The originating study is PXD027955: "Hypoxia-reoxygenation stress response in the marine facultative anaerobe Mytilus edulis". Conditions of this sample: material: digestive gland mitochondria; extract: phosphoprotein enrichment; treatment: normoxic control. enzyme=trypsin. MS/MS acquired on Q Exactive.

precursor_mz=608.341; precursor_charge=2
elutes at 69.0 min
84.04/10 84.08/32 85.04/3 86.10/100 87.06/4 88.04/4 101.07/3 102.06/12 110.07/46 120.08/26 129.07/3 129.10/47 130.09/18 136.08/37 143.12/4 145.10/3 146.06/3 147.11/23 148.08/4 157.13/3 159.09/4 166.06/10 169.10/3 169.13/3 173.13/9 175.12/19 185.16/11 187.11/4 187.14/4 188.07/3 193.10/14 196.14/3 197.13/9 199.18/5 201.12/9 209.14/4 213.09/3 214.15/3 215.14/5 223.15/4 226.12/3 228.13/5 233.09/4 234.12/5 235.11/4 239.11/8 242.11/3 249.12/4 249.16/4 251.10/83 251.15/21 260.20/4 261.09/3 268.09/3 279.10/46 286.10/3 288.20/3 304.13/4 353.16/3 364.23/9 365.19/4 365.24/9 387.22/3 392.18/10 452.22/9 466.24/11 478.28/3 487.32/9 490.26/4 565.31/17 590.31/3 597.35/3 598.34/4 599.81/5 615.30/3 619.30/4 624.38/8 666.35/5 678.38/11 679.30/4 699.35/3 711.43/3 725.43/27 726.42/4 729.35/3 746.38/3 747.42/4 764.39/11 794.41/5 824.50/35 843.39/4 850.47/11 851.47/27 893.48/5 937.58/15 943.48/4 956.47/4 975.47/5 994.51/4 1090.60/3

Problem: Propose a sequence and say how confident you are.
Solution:
- DYIVTHNLIK: 99%

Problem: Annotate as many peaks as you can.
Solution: 84.08 (immonium K-NH3), 86.10 (immonium L/I), 87.06 (immonium N), 88.04 (a1), 110.07 (immonium H), 129.10 (y1-H2O), 130.09 (y1-NH3), 136.08 (immonium Y), 147.11 (y1), 173.13 (internal-VT-CO), 201.12 (internal-VT), 228.13 (internal-NL), 239.11 (internal-TH), 251.10 (a2), 260.20 (y2), 261.09 (b2-H2O), 279.10 (b2), 353.16 (internal-THN), 365.19 (internal-HNL), 392.18 (b3), 452.22 (internal-VTHN), 466.24 (internal-THNL), 478.28 (internal-HNLI), 487.32 (y4), 624.38 (y5), 725.43 (y6), 729.35 (b6), 824.50 (y7), 843.39 (b7), 937.58 (y8), 956.47 (b8)

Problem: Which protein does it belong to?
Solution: beta-glucosidase (MEDL_24477, A0A8S3RN05), residues 660 to 669.

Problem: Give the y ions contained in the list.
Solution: y1, y2, y4, y5, y6, y7 and y8.